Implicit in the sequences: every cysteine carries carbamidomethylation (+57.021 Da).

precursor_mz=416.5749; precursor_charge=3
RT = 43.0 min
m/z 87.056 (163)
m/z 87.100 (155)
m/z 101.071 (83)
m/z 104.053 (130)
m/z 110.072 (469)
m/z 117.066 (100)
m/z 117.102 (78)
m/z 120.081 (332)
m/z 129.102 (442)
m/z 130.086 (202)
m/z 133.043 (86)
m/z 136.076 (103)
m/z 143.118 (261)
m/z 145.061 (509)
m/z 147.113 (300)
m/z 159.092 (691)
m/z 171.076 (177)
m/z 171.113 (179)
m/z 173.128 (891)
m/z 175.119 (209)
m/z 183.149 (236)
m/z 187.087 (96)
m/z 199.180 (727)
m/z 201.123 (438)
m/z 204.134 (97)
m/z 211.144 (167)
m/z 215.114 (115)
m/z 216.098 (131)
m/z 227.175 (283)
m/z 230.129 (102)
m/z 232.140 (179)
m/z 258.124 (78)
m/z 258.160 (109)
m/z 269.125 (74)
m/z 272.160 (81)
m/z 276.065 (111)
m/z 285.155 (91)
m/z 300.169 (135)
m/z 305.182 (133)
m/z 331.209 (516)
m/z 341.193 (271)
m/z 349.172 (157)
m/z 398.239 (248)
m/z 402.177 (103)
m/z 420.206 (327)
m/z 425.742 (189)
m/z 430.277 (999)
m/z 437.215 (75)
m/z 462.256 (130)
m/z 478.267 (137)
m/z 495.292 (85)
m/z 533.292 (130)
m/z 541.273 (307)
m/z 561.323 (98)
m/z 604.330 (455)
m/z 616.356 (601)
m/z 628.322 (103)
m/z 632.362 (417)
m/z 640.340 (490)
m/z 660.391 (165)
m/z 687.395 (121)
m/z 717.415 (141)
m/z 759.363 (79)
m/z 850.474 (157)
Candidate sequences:
1) ILGNPLVAEHGK | 99%
Molecular formula: C56H94N16O16; Calculated monoisotopic mass: 1246.7034 Da; Bonds covered: 8 of 11; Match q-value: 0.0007; Specificity: one end was not made by the enzyme; Order not shown by the fragments: G3-N4, A8-E9
Peak labels: N immonium = 87.06, H immonium = 110.07, y(1)-H2O+ = 129.10, y(1)-NH3+ = 130.09, y(1)+ = 147.11, a(2)+ = 199.18, y(2)+ = 204.13, b(2)+ = 227.18, internal-GNP = 269.13, internal-LGN = 285.16, y(3)+ = 341.19, b(4)+ = 398.24, y(8)++ = 425.74, internal-VAEH = 437.22, b(5)-NH3+ = 478.27, b(5)+ = 495.29, y(5)+ = 541.27, y(6)+ = 640.34, y(8)+ = 850.47

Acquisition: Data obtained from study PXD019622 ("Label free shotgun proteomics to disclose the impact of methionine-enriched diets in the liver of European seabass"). Biological source: Dicentrarchus labrax. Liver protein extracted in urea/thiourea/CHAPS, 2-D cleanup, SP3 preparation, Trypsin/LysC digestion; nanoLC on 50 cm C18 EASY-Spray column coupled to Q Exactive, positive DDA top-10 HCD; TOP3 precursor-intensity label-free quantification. The sample: material: liver; time: 85 days of feeding. The digest was prepared with trypsin. Instrument | Q Exactive.